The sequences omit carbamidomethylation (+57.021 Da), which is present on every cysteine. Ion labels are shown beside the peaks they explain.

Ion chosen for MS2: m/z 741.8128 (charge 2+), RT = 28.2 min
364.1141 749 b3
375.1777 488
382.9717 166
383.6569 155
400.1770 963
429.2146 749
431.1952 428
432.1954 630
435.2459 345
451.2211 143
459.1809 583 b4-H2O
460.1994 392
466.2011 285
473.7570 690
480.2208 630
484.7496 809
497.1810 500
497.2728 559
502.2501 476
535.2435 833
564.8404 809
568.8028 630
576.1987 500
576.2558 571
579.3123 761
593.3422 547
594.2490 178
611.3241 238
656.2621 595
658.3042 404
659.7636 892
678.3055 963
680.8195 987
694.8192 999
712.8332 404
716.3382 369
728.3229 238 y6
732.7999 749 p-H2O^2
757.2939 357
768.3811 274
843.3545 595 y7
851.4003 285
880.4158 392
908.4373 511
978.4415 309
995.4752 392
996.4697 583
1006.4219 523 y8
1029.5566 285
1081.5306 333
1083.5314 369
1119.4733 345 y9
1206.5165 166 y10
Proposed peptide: EM[Oxidation]SIYDAAM[Oxidation]EYK
Confidence in the match: probable, 90%
Also possible: none
Mods: oxidation on M2 and oxidation on M9 | Formula: C63H95N13O24S2 | Calculated monoisotopic mass: 1481.6054 Da | Protein: Aconitate hydratase (acnA, Q57FS8) | Protein positions: 751-762 | Species: Brucella abortus | Order not shown by the fragments: E1-M2, A7-K12

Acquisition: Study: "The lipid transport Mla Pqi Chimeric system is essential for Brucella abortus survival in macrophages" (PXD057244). This one is from Brucella abortus. Cells lysed with DDM buffer and sonicated; avidin blocking; MpcA-StrepTag affinity purification on MagStrep XT beads; FASP tryptic digestion; LC-MS/MS on a timsTOF Pro. The protein sample was treated with trypsin for digestion. The peptides were measured on timsTOF Pro.